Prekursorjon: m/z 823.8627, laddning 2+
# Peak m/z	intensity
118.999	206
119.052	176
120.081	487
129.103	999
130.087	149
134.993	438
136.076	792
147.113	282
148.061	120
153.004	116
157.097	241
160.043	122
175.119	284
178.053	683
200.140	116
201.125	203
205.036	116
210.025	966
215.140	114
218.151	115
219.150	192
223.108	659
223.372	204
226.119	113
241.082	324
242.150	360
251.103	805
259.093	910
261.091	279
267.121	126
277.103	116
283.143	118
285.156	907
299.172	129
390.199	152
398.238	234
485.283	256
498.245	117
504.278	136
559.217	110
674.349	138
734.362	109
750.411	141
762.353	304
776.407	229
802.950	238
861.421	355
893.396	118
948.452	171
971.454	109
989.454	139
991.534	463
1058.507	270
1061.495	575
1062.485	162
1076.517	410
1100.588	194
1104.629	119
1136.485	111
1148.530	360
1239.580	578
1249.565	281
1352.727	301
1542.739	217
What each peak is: 259.093 y2-H2O+; 251.103 b2+; 136.076 imm Y; 223.108 a2+; 1239.580 b11+; 120.081 imm F; 1076.517 b10+; 861.421 b8+; 762.353 b7+; 1058.507 b10-H2O+; 948.452 b9+; 148.061 y1+; 277.103 y2+; 734.362 a7+
Shortlist:
- SYIFGGHVSQYMEE (99%)
Modified residues: none
Molecular formula: C74H103N17O24S
Intensity explained: 32%
Backbone bonds with an ion: 8 of 13
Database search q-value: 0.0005
Cleavage: one end was not made by the enzyme
Residues the ladder does not order: S1-Y2, I3-H7

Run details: Species in the dataset: Chlamydomonas reinhardtii and Saccharomyces cerevisiae. Experimental condition: material: cell lysate; medium: full medium with 2% glucose; extract: GFP-Trap co-immunoprecipitation, on-bead tryptic digest. Protein digestion was performed with trypsin. Data acquired on Q Exactive HF. Where isotope peaks gave a fragment's charge, it was converted to its singly charged m/z.